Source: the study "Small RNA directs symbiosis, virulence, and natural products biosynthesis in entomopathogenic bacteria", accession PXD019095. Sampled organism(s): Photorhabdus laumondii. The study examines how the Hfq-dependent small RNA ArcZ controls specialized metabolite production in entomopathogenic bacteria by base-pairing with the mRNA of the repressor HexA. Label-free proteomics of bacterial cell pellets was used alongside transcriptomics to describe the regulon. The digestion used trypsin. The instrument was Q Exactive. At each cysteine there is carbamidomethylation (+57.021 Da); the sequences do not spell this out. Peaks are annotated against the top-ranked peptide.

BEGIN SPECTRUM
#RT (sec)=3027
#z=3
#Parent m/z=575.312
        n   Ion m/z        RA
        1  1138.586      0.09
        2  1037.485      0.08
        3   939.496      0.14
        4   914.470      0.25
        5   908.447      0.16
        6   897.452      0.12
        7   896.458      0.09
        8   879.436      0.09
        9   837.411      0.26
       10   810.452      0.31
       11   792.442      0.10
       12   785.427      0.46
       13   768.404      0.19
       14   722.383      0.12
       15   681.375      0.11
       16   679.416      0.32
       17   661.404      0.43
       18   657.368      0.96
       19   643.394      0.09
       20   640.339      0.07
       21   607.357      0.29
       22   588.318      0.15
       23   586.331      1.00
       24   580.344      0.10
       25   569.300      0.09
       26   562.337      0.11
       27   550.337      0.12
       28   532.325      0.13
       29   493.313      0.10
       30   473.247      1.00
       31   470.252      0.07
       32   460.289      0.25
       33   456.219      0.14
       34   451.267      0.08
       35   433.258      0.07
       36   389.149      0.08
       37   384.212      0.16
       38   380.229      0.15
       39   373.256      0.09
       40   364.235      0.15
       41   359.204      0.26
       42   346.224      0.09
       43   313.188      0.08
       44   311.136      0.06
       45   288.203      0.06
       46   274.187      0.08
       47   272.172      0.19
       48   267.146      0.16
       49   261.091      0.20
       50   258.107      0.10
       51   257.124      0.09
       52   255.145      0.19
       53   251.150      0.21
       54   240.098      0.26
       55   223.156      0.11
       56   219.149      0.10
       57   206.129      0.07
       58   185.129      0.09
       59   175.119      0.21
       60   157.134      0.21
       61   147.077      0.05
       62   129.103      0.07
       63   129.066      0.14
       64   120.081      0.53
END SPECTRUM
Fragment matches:
586.331  y5
473.247  y4
657.368  y6
785.427  y7
661.404  b6-H2O
679.416  b6
810.452  b7
359.204  y3
240.098  EQ-H2O internal
914.470  y8
157.134  AI-CO internal
175.119  y1
261.091  ME internal
768.404  y7-NH3
255.145  y2-NH3
272.172  y2
267.146  b2
384.212  y7-H2O++
380.229  b3
456.219  y4-NH3
939.496  b8
562.337  b5-H2O
580.344  b5
792.442  b7-H2O
258.107  EQ internal
493.313  b4
185.129  AI internal
896.458  y8-H2O
1138.586  b10
313.188  QAI internal
389.149  MEQ internal
640.339  y6-NH3
470.252  b8++
Proposed sequence: LH[+15.9949]ILSVMEQAINSPR, 0.95
Calculated monoisotopic mass: 1722.9087 Da | Bond coverage: 13 of 14 | Source protein: Polyribonucleotide nucleotidyltransferase (pnp, Q7MYZ0) | Position in protein: 531-545 | Order not fixed by the main ion series: L1-H2